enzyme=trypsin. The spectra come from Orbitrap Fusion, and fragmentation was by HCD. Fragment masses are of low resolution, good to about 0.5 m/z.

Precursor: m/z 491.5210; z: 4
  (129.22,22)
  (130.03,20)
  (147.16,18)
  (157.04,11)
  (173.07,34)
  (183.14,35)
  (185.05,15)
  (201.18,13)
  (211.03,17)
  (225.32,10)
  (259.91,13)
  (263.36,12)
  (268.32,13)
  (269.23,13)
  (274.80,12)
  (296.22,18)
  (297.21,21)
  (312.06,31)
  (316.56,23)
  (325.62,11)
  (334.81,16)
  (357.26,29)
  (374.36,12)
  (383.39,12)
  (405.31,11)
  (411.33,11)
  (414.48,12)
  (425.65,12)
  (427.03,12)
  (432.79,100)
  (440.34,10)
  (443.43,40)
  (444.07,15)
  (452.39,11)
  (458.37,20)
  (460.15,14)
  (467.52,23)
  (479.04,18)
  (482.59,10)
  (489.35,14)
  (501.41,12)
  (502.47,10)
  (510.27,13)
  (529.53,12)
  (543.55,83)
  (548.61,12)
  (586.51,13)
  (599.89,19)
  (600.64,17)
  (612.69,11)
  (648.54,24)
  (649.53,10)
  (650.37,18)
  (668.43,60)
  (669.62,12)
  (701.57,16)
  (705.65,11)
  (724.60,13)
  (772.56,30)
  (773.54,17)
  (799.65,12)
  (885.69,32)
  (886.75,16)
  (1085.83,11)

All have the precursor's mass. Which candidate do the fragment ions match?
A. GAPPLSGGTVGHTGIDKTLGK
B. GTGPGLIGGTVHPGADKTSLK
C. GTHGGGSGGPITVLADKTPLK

GTHGGGSGGPITVLADKTPLK, candidate C. Matched ions (b and y): 7 for A, 3 for B and 21 for C.

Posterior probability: 0.99
Peaks accounted for: 129.22 y1-H2O, 147.16 y1, 268.32 a3, 296.22 b3, 334.81 b9(2+), 357.26 y3, 374.36 b10-H2O(2+), 383.39 b10(2+), 432.79 y12(3+), 443.43 y8(2+), 458.37 y4, 543.55 y10(2+), 586.51 y5, 599.89 y11(2+), 648.54 y12(2+), 650.37 b9-H2O, 668.43 b9, 669.62 b9 13C, 701.57 y6, 705.65 y14(2+), 772.56 y7, 773.54 y7 13C, 885.69 y8, 886.75 y8 13C, 1085.83 y10